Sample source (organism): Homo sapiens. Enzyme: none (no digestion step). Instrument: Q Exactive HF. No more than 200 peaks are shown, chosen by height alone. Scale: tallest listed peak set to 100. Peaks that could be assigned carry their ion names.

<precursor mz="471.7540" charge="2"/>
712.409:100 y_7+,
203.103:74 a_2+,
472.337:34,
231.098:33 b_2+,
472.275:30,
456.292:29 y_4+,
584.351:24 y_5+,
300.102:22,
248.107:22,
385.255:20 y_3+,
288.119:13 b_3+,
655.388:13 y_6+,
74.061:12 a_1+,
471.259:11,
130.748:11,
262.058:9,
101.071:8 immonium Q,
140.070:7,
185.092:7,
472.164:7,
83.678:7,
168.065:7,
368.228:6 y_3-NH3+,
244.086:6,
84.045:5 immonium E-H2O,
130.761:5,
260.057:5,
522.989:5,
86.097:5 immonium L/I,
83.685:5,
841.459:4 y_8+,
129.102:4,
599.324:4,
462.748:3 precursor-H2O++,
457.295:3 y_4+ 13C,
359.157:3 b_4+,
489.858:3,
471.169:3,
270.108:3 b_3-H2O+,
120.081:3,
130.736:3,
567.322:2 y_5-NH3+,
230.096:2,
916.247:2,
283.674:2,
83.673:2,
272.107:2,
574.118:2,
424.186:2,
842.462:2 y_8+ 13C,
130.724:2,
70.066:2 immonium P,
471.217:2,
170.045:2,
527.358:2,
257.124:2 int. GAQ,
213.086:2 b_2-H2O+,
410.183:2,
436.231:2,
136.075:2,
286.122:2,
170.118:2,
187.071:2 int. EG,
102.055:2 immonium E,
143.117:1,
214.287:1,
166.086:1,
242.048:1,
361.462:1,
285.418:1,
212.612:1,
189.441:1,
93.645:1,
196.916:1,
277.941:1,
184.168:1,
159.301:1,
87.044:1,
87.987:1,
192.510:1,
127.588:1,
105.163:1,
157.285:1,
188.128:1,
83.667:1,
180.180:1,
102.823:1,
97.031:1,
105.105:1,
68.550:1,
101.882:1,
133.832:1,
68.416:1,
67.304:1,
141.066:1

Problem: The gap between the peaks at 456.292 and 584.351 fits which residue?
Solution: Observed 128.059, residue mass 128.059, matched to glutamine (Q).

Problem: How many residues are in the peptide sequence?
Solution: Length: 9 residues.

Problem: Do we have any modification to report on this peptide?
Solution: No, none.

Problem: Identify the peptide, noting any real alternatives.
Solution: {"TEGAQAPRL": "99%"}

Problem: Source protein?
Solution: Properdin (CFP, P27918), residues 3 to 11.

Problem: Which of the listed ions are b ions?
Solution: b2, b3 and b4.

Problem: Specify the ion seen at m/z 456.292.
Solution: The peak at m/z 456.292 is the ion y_4+, which here means the last 4 residues (APRL), charge 1+.